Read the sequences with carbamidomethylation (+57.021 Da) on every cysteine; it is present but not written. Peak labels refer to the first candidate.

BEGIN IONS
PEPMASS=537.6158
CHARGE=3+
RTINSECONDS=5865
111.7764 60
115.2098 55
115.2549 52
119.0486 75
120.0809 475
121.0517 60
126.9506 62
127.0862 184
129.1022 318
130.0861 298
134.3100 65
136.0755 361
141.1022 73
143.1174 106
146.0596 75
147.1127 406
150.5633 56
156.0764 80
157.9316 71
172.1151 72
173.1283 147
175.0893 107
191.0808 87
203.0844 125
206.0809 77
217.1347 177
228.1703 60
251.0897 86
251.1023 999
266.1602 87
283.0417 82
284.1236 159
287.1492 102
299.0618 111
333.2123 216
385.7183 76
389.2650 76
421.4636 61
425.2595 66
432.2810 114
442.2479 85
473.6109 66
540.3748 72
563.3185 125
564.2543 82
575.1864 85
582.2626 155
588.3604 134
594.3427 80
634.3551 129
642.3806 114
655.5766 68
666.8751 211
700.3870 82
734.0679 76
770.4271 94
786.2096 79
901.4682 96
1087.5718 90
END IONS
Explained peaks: 147.11 y1 +K, 333.21 y3 +SV, 432.28 y4 +V, 563.32 y5 +M, 634.36 y6 +A, 666.88 y12++, 582.26 b4, 129.10 y1-H2O, 130.09 y1-NH3, 228.17 y2-H2O, 564.25 b4-H2O, 251.10 a2, 175.09 internal-AM-CO, 203.08 internal-AM, 120.08 imm F, 136.08 imm Y
Sequences that fit:
#1 DYFRLPGQAMVSVK (confident, 99%)
PTMs: none
Calculated monoisotopic mass: 1609.8286 Da
Error: -1.9 ppm
Share of listed intensity explained: 53%
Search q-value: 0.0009
Taxon: Sparus aurata
Neutral mass: 1609.826 Da
Stretches of unproven order: D1-Y2, F3-R4, L5-Q8, S12-V13

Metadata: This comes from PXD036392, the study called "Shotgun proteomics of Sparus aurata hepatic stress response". Species of origin: Sparus aurata. Conditions of this sample: material: liver; trial: overcrowding; time: 54 days. Digest: trypsin. Mass spectrometer: Q Exactive.